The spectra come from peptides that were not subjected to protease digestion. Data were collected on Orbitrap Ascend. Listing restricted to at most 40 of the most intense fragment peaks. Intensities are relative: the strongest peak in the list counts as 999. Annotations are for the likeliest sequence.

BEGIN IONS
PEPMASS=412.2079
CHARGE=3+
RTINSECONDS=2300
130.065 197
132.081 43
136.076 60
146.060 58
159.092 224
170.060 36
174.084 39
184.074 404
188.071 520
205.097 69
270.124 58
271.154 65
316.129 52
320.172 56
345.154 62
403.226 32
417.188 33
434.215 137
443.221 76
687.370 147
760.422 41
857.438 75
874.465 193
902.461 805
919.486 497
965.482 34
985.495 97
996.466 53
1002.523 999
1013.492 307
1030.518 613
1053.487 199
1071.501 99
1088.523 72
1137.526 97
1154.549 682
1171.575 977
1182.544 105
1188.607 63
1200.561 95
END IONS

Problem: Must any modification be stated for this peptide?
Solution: None.

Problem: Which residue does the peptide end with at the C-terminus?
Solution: Tryptophan (W).

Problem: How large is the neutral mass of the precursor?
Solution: Computed: 1233.602 Da. Method: (m/z − 1.00728) × 3.

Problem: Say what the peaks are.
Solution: immonium Y at 136.076, immonium W at 159.092, y1 at 205.097, y2-NH3 at 316.129, b2 at 320.172, b3-NH3 at 417.188, b3 at 434.215, b7-NH3 2+ at 443.221, b5 at 687.370, a7 at 874.465, b7 at 902.461, a8 at 1002.523, b8-NH3 at 1013.492, b8 at 1030.518

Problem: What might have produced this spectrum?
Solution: RYNPRTNQW
Probability: 0.99

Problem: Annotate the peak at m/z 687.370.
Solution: Peak at m/z 687.370, assigned b5: the first 5 residues (RYNPR), charge 1+.